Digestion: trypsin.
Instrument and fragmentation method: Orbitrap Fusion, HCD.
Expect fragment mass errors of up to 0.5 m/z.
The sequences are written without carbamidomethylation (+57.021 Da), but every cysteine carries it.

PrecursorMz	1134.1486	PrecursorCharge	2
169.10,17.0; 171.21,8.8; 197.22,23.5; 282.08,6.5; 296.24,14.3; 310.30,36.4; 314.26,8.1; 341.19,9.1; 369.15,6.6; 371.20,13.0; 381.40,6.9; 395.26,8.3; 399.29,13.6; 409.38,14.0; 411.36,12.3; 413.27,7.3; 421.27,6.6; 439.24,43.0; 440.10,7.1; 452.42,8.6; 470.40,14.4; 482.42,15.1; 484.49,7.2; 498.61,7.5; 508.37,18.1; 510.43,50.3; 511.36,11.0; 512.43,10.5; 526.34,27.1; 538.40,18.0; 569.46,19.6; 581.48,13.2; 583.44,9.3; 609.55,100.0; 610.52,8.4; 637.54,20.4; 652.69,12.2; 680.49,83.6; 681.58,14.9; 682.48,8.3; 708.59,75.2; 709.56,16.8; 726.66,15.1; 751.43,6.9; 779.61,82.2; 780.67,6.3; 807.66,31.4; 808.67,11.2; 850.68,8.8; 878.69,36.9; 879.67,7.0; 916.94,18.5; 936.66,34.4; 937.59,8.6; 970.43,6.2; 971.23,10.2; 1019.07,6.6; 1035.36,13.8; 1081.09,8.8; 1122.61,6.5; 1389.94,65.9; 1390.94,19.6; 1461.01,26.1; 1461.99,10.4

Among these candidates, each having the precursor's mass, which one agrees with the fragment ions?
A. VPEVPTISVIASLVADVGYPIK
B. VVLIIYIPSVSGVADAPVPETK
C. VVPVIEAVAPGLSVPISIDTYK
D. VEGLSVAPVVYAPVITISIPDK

VVPVIEAVAPGLSVPISIDTYK, labeled C.

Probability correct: 99%
Peak identities: {"609.55": "a6 or y11-H2O++", "680.49": "a7", "779.61": "a8", "708.59": "b7", "1389.94": "y13", "878.69": "b9", "310.30": "y2", "936.66": "y8", "807.66": "b8", "526.34": "y4", "1461.01": "y14", "637.54": "b6", "1390.94": "y13 iso1", "508.37": "y4-H2O or b5", "709.56": "b7 iso1", "726.66": "y6", "296.24": "b3", "1035.36": "y20++", "411.36": "y3", "808.67": "b8 iso1", "1461.99": "y14 iso1", "850.68": "a9", "171.21": "a2", "937.59": "y8 iso1", "879.67": "b9 iso1", "1122.61": "y10"}